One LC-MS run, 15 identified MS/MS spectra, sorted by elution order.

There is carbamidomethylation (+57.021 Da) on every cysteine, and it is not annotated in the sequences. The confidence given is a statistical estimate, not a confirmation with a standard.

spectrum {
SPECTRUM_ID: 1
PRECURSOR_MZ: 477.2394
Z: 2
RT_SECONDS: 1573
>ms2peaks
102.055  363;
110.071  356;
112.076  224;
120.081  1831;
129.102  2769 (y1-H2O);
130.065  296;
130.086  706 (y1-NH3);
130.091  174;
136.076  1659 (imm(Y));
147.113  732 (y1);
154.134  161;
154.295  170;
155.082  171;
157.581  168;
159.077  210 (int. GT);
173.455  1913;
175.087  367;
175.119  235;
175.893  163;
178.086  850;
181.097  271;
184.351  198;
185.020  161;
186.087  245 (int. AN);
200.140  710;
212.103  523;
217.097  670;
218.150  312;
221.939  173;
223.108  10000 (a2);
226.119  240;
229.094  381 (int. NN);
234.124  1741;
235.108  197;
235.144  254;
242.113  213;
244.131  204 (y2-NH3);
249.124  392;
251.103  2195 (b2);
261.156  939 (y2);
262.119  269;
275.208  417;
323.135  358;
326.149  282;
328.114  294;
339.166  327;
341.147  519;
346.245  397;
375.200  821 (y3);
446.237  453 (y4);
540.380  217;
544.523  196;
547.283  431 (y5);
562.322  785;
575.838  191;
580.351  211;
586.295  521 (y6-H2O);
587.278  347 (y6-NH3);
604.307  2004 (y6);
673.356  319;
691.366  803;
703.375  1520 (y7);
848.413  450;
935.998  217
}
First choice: SYVGTANNK (99%)
Formula: C40H64N12O15; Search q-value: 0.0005; Source protein: WD domain, G-beta repeat protein (HMPREF0397_0604, D5RBL9); Position in protein: 389-397

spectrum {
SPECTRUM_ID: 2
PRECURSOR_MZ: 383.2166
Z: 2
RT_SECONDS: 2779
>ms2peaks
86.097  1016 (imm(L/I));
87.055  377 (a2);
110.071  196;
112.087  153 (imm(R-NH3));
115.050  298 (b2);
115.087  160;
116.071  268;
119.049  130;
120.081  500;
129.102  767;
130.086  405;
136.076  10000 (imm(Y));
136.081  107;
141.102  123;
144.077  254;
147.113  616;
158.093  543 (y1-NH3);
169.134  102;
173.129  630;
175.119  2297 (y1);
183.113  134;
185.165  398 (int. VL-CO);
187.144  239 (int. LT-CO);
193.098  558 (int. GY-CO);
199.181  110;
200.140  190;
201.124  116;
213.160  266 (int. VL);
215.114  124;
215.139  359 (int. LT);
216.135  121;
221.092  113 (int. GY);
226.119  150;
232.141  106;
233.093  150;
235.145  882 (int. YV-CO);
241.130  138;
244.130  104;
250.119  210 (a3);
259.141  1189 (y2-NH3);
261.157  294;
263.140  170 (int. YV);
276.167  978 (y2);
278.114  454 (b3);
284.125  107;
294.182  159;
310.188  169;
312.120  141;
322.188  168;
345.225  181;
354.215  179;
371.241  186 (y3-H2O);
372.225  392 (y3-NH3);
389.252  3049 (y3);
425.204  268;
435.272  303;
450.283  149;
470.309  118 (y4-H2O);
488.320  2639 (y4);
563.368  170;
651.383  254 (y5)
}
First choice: GGYVLTR (98%)
Formula: C34H56N10O10; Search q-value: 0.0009; Source protein: Transcriptional regulator, Rrf2 family (HMPREF0397_1568, D5RED3); Position in protein: 63-69

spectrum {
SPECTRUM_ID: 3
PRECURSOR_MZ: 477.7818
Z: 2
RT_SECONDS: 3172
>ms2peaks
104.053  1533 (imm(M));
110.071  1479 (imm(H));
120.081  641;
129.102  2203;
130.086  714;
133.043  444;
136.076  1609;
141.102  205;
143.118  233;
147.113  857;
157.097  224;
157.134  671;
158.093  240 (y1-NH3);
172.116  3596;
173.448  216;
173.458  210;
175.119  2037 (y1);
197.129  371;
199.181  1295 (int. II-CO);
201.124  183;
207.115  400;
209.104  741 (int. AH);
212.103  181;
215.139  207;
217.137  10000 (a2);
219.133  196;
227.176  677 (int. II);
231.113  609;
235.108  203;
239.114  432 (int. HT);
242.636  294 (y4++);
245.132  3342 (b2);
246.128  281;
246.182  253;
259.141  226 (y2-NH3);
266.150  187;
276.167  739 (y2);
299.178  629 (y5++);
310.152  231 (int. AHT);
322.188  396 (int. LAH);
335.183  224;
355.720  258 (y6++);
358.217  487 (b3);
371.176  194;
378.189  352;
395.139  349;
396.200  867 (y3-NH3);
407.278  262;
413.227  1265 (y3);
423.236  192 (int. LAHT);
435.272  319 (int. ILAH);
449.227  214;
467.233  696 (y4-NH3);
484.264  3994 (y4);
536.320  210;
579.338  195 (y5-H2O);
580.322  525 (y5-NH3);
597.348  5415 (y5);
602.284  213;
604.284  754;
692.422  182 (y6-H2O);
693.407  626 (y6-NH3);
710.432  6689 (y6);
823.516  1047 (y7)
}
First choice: MIILAHTR (99%)
Formula: C42H75N13O10S; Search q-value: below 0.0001; Source protein: 7TM-HD extracellular (HMPREF0397_0582, D5RBJ7); Position in protein: 555-562

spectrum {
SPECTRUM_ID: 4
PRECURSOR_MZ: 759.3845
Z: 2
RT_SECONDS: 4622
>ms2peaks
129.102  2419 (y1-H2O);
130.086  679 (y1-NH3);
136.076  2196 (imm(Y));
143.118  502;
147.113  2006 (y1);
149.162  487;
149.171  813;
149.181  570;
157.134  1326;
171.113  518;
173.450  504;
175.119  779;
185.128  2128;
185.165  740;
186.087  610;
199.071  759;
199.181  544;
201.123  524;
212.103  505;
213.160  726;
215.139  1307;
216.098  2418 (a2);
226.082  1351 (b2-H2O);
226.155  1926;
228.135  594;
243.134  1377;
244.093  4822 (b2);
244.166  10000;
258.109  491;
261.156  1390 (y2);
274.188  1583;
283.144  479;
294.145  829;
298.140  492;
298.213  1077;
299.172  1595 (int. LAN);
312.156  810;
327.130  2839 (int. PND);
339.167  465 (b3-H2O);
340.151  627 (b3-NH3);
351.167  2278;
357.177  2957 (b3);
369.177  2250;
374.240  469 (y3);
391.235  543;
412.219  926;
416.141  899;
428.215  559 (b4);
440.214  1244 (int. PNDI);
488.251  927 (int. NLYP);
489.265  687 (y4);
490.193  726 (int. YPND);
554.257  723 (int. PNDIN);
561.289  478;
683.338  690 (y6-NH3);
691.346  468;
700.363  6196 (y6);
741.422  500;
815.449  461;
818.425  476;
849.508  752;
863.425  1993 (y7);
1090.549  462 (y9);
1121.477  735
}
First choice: NELANLYPNDINK (99%)
Formula: C66H104N18O23; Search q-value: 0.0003; Source protein: Alpha-1,4 glucan phosphorylase (glgP, D5RDL7); Position in protein: 395-407

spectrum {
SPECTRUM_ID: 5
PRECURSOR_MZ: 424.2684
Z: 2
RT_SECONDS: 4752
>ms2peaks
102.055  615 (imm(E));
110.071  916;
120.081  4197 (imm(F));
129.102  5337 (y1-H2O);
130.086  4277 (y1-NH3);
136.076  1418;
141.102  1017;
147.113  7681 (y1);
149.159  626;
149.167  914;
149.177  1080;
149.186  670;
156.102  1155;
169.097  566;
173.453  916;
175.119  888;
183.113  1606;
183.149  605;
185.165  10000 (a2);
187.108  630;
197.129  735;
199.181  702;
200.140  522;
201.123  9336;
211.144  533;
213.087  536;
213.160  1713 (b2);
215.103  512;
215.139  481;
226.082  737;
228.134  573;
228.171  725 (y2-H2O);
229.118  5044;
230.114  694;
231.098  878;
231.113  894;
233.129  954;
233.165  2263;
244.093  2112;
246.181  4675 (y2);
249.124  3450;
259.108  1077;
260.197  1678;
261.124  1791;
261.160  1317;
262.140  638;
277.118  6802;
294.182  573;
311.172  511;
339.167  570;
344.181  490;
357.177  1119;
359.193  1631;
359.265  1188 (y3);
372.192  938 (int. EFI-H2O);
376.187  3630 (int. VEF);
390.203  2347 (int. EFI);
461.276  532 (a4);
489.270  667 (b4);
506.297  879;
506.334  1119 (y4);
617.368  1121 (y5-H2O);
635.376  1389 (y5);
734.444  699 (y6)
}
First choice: LVEFIVK (99%)
Formula: C42H70N8O10; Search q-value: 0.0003; Source protein: RNA helicase (HMPREF0397_1226, D5RDE1); Position in protein: 469-475

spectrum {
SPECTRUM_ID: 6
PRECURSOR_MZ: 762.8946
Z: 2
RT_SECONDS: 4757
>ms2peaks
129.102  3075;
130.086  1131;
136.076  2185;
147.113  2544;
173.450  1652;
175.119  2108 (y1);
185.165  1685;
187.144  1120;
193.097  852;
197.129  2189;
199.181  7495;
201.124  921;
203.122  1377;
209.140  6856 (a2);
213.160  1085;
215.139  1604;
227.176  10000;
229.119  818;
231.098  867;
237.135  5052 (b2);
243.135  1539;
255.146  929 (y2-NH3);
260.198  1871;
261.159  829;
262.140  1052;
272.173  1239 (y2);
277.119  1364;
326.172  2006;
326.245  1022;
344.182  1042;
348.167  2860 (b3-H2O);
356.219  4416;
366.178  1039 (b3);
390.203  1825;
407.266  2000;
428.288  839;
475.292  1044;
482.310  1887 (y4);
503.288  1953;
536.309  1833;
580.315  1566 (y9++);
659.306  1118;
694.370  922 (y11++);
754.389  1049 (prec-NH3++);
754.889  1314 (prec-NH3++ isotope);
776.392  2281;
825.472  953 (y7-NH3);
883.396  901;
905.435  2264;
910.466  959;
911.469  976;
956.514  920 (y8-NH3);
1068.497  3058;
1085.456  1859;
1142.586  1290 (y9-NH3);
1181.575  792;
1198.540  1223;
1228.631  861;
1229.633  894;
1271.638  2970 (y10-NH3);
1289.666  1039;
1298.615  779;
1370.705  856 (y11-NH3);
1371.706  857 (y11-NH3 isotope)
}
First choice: HVEWMFGRPIPR (90%)
Formula: C71H105N21O15S; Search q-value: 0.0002; Source protein: Uncharacterized protein (HMPREF0397_0245, D5RAL0); Position in protein: 210-221

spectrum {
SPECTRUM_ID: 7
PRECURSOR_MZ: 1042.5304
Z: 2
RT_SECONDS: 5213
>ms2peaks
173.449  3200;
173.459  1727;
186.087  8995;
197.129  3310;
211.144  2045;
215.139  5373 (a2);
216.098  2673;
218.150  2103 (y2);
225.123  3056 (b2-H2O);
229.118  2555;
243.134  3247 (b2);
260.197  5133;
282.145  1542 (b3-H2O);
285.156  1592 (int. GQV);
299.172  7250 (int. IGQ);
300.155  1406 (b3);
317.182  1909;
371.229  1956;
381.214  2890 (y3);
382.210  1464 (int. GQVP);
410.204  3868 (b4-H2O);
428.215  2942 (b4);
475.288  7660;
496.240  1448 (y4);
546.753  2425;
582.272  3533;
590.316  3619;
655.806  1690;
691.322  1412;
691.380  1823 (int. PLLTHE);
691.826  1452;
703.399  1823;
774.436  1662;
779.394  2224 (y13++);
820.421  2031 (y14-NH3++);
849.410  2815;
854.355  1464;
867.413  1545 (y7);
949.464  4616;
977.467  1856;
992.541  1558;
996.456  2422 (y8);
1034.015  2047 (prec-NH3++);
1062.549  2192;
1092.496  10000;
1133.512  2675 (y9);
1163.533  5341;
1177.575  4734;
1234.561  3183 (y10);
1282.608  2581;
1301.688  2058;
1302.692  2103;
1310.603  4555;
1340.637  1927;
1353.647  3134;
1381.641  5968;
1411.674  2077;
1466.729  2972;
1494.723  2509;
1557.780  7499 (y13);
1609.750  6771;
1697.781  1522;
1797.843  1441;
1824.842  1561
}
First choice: EIGQVPLLTHEEEIDYAK (99%)
Formula: C93H146N22O32; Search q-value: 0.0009; Source protein: RNA polymerase sigma factor SigA (rpoD, D5RBS4); Position in protein: 154-171
Likely also present: YGITREEQDAFALDSQLK, charge 2, m/z 1042.52; its peaks: y2 260.197, y4 475.288, y5 590.316, y6 703.399, y7 774.436, b7 849.410, b8 977.467, y9 992.541, b9 1092.496, b10 1163.533, b11 1310.603, b12 1381.641, b13 1494.723, b14 1609.750, b16 1824.842

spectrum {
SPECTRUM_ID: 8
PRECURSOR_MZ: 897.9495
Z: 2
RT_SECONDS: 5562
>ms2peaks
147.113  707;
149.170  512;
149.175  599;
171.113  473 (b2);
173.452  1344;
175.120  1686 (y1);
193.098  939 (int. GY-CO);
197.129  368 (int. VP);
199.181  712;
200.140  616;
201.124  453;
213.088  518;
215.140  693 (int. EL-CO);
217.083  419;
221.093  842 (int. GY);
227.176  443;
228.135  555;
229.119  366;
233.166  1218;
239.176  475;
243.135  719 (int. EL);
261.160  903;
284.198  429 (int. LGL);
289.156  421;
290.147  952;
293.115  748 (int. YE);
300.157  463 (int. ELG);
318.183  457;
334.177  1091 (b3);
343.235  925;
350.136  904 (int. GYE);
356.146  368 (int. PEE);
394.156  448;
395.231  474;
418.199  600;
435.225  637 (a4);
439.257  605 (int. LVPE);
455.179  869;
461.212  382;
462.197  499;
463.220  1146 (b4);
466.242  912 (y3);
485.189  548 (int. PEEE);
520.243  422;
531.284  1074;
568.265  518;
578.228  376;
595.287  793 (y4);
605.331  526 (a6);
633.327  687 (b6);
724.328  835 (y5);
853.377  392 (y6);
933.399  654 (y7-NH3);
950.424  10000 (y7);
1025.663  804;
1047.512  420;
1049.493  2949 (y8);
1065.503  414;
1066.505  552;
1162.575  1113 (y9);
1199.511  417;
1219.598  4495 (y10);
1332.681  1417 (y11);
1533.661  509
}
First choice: LGYELGLVPEEEYQR (99%)
Formula: C81H123N19O27; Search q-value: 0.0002; Source protein: tRNA uridine 5-carboxymethylaminomethyl modification enzyme MnmG 2 (mnmG2, Q8RI88); Position in protein: 455-469

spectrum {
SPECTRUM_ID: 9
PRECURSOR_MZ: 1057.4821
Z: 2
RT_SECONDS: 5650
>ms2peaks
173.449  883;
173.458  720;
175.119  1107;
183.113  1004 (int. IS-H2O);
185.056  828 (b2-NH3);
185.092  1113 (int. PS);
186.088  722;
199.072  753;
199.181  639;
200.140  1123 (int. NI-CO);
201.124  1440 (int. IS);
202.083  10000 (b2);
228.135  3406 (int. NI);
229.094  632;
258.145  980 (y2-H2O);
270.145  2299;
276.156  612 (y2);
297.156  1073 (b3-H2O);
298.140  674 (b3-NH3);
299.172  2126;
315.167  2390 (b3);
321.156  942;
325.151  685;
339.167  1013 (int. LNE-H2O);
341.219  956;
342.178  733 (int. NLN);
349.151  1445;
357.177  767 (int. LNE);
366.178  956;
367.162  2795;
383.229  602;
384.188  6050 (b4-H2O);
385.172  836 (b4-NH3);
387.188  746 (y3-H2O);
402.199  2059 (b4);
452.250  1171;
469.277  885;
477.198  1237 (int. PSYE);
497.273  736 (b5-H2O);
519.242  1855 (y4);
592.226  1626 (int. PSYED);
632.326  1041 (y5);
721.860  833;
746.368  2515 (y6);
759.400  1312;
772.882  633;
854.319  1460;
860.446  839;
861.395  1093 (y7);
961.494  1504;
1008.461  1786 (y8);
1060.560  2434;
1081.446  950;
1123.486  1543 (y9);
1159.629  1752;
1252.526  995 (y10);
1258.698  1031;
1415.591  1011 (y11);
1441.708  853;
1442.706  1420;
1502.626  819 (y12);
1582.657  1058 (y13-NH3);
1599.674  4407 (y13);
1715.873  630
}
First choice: SNISLPSYEDFDNLNEEK (99%)
Formula: C91H136N22O36; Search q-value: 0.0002; Source protein: DUF1963 domain-containing protein (HMPREF0397_0534, D5RBE9); Position in protein: 139-156

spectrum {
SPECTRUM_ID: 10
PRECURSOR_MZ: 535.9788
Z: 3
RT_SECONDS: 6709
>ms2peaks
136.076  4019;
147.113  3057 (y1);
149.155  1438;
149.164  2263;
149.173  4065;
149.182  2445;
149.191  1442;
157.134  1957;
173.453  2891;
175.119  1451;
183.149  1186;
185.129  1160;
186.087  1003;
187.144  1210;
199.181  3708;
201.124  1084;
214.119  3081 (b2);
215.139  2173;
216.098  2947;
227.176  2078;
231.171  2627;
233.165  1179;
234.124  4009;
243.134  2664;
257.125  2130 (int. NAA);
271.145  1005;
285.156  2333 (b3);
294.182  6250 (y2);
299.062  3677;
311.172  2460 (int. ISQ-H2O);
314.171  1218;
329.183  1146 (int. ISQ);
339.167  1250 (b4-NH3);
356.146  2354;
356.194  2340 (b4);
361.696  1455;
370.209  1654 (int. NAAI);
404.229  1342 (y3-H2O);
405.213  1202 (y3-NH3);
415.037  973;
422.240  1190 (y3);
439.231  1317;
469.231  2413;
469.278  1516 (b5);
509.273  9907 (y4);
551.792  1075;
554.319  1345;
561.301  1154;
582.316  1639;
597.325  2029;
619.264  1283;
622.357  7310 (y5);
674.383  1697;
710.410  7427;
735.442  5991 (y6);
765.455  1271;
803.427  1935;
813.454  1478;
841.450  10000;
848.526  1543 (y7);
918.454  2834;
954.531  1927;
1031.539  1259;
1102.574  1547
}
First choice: VNAAISTTLLISQFK (99%)
Formula: C73H124N18O22; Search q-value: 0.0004; Source protein: adenosylhomocysteine nucleosidase (mtnN, D5RA59); Position in protein: 53-67
Likely also present: NFLEALDELEREK, charge 3, m/z 535.94; its peaks: y4 561.301, y5 674.383, y6 803.427, y7 918.454, y8 1031.539, y9 1102.574

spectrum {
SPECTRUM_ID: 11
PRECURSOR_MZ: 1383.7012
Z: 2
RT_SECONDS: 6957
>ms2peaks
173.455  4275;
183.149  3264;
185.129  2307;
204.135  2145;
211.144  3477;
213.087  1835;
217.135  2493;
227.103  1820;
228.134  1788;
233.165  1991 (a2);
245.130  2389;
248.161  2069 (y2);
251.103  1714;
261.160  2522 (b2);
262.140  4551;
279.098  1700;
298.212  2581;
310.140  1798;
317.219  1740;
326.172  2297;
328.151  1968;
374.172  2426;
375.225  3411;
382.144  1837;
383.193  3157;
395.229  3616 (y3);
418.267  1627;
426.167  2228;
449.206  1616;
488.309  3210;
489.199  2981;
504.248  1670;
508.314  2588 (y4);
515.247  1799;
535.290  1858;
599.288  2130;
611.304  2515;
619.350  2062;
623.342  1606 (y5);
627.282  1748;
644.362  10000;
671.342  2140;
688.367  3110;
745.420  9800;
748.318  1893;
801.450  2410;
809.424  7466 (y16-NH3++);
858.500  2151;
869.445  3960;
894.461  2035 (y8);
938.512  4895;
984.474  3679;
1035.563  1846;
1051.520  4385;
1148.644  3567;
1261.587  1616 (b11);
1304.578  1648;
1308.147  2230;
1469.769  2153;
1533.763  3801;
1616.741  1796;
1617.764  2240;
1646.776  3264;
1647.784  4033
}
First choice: FISLENAYHGETIGALGVGDVDIFTK (90%)
Formula: C126H192N30O40; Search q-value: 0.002; Source protein: Adenosylmethionine-8-amino-7-oxononanoate aminotransferase (bioA, D5RA44); Position in protein: 143-168
Likely also present: LALFENIHPIPEGVSYNSYMLLDK, charge 2, m/z 1382.20; its peaks: b2 185.129, y2 262.140, b3 298.212, y3 375.225, y4 488.309, y5 619.350, b6 688.367, b7 801.450, y7 869.445, b8 938.512, b9 1035.563, b10 1148.644

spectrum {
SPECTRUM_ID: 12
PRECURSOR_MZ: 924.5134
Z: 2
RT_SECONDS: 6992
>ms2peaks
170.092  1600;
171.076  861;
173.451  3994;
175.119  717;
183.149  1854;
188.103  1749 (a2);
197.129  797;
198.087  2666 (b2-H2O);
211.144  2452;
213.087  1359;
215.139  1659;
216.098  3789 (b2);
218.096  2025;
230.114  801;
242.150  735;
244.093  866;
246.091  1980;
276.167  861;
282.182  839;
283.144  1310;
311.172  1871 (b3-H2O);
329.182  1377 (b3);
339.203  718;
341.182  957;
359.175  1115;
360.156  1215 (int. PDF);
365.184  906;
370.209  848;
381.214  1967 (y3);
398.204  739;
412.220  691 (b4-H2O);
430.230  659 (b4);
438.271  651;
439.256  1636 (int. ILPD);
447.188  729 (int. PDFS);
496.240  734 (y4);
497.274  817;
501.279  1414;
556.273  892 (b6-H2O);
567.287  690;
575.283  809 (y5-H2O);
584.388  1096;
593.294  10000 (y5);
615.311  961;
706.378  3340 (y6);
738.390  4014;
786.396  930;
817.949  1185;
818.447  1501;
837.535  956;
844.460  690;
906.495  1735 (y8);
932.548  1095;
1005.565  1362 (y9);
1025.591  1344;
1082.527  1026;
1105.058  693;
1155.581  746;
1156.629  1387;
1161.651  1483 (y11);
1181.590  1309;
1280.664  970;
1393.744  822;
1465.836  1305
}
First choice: NTITGSIGVVSILPDFSK (99%)
Formula: C83H138N20O27; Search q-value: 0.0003; Source protein: Signal peptide peptidase SppA, 67K type (sppA, D5REW1); Position in protein: 417-434

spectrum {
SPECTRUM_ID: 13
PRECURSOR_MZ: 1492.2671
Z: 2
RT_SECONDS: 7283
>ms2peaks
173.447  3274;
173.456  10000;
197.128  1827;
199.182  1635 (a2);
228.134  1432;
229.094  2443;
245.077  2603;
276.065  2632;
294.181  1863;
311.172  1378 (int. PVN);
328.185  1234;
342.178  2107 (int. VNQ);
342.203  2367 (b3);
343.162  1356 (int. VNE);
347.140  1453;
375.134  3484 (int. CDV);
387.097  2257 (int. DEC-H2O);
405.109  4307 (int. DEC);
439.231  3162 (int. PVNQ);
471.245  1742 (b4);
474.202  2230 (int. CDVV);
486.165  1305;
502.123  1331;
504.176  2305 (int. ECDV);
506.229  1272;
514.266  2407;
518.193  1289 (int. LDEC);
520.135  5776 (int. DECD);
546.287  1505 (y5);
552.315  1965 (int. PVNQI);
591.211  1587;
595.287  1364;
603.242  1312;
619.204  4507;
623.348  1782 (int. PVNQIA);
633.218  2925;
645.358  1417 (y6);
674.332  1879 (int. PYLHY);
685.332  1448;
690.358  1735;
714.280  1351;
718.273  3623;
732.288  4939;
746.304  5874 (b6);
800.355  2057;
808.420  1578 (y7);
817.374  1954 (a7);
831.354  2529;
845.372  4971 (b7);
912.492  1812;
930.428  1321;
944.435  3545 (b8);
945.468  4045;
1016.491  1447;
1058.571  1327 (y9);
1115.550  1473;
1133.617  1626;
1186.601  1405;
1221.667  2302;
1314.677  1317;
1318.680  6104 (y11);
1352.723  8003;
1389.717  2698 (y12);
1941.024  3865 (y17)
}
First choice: LLDECDVVVPVNQIAPYLHYVNEVGK (99%)
Formula: C135H211N33O41S; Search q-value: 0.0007; Source protein: Putative glycolate oxidase, subunit GlcD (glcD, D5REL4); Position in protein: 349-374

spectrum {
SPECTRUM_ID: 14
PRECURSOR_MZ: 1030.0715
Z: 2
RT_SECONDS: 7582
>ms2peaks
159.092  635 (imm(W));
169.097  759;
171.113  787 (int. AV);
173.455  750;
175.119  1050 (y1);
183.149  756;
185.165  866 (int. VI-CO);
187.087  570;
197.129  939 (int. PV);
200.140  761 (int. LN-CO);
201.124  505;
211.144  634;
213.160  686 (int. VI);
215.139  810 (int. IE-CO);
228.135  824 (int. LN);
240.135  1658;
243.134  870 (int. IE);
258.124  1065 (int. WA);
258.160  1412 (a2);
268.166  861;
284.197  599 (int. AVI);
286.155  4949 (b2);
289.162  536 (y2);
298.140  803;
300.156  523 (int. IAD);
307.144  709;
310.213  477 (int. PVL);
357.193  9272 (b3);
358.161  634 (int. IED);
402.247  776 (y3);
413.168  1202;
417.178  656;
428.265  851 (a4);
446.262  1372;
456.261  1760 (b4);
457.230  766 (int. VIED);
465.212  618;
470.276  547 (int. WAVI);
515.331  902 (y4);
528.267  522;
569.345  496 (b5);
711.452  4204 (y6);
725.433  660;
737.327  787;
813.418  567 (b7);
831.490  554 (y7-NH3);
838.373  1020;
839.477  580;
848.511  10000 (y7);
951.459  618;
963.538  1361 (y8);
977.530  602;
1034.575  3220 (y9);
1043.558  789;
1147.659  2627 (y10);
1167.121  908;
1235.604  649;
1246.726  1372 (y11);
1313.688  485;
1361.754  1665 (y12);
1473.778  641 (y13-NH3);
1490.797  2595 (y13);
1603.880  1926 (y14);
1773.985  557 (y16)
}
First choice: VWAVIEDVIADHPVLLNR (99%)
Formula: C95H151N25O26; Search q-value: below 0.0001; Source protein: DNA-directed RNA polymerase subunit beta' (rpoC, Q8RHI7); Position in protein: 397-414

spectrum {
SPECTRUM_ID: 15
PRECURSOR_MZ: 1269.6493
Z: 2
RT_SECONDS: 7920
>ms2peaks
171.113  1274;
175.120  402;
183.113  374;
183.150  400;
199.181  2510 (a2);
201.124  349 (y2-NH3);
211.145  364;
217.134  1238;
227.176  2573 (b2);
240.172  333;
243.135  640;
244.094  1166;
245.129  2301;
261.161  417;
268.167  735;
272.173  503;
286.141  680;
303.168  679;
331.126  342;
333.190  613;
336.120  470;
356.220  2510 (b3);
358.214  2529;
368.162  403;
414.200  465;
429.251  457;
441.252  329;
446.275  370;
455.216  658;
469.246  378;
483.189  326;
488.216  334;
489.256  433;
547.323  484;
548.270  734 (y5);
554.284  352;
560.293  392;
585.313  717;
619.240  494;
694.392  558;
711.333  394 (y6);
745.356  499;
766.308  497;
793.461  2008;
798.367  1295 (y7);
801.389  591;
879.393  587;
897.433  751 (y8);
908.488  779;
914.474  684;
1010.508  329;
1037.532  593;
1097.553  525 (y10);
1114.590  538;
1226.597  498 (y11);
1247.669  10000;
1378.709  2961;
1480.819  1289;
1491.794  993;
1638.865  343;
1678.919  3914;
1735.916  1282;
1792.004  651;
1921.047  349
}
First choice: LIEVPGISENFIESIVSYSNEAK (90%)
Formula: C114H180N26O39; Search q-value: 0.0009; Source protein: CinA-like protein (FN1929, Q8RHR9); Position in protein: 280-302

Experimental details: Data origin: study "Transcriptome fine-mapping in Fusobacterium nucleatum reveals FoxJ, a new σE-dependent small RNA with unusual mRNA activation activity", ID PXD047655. Origin (species): Fusobacterium nucleatum subsp. nucleatum ATCC 23726. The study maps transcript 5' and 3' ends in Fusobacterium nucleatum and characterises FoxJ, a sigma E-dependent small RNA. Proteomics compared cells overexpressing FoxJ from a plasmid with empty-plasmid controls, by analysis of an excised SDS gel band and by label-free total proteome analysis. The sample: strain: ATCC 23726; material: cells; genome: NZ_CP028109.1. Digest: trypsin. Instrument: Orbitrap Fusion (fragmentation by HCD).